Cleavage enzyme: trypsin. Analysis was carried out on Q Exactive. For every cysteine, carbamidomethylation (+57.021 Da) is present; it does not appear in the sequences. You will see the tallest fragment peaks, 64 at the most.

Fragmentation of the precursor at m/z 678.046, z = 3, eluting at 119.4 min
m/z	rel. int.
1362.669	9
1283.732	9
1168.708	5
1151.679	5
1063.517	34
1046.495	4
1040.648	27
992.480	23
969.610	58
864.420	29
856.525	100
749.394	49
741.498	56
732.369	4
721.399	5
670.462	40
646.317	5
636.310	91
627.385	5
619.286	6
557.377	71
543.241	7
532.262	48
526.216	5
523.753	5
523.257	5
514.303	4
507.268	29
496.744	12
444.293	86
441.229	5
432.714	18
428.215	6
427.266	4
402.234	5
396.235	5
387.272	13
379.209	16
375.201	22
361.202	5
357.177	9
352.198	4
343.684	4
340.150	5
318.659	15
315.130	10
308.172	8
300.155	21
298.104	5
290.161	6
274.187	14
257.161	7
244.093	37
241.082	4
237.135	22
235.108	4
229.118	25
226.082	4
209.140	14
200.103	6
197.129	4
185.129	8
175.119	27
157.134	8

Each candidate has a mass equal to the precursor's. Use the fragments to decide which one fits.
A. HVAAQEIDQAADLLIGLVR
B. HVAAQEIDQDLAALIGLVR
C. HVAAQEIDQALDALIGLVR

Which one? C, HVAAQEIDQALDALIGLVR. Matching b and y ions: 25 for A, 24 for B and 28 for C.

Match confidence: 99%
Peak annotations:
ion	m/z
int(AL-CO)	157.134
y1	175.119
int(AL)	185.129
int(AQ)	200.103
a2	209.140
int(ID)	229.118
b2	237.135
int(DQ)	244.093
y2-NH3	257.161
y2	274.187
b3-H2O	290.161
int(ALD)	300.155
b3	308.172
int(DQA)	315.130
b6++	318.659
int(IDQ)	357.177
b4-H2O	361.202
b7++	375.201
b4	379.209
y3	387.272
y4-NH3	427.266
int(IDQA)	428.215
b8++	432.714
y4	444.293
b9++	496.744
b5	507.268
b10-H2O++	523.257
b10-NH3++	523.753
b10++	532.262
y5	557.377
b6-NH3	619.286
b6	636.310
b12++	646.317
y6	670.462
a7	721.399
b7-NH3	732.369
y7	741.498
b7	749.394
y8	856.525
b8	864.420
y9	969.610
b9	992.480
y10	1040.648
b10-NH3	1046.495
b10	1063.517
y11-NH3	1151.679
y11	1168.708
y12	1283.732
b13	1362.669